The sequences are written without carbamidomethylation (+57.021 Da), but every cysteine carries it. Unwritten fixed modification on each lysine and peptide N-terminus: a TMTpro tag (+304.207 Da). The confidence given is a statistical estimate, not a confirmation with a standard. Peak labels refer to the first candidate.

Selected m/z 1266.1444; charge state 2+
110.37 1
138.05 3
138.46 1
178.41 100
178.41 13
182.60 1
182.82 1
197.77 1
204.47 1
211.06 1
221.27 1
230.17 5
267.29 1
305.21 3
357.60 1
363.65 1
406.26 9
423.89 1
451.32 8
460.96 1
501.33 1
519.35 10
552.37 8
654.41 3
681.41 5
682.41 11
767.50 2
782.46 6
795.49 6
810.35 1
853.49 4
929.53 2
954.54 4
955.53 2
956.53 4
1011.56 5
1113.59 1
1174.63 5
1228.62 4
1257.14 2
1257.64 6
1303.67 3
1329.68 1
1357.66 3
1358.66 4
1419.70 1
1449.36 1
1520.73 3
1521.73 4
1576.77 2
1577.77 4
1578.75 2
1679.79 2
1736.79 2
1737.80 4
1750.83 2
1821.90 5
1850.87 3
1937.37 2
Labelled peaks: 451.32 [y(1) +K], 552.37 [y(2) +T], 681.41 [y(3) +E], 782.46 [y(4) +T], 853.49 [y(5) +A], 954.54 [y(6) +T], 1011.56 [y(7) +G], 1174.63 [y(8) +Y], 1303.67 [y(9) +E], 1576.77 [y(12) +GTD], 1736.79 [y(13) +C], 406.26 [b(1) +T], 519.35 [b(2) +L], 682.41 [b(3) +Y], 795.49 [b(4) +L], 955.53 [b(5) +C], 1113.59 [b(7) +GT], 1228.62 [b(8) +D], 1357.66 [b(9) +E], 1520.73 [b(10) +Y], 1850.87 [b(14)], 501.33 [b(2)-H2O], 654.41 [a(3)], 767.50 [a(4)], 1257.14 [precursor-H2O 2+], 1257.64 [precursor-NH3 2+], 305.21 [cleaved tag], 1358.66 [b(9) isotope], 1521.73 [b(10) isotope], 1737.80 [y(13) isotope]
Call: TLYLCGTDEYGTATETK
Reliability: 99%
Mods: only the fixed ones
Chemical formula: C98[13C]14H177N21[15N]4O38S
Calculated monoisotopic mass: 2530.2758 Da
Precursor error: -0.6 ppm
Intensity explained: 45%
Cleavages seen: 15 of 16
Taxon: Homo sapiens
Peptide ends: one end was not made by the enzyme

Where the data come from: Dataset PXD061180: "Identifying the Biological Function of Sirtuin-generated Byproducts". The sample was prepared from Homo sapiens. Experimental condition: strain: HCT116; material: cell lysate; extract: soluble fraction after 48-58 °C heat gradient; multiplexed treatments: water control, O-acetyl-ADP-ribose, ADP-ribose, nicotinamide, NAD, AMP (1 mM each). The enzyme used for digestion was trypsin. Spectra from Orbitrap Fusion Lumos, fragmentation method HCD.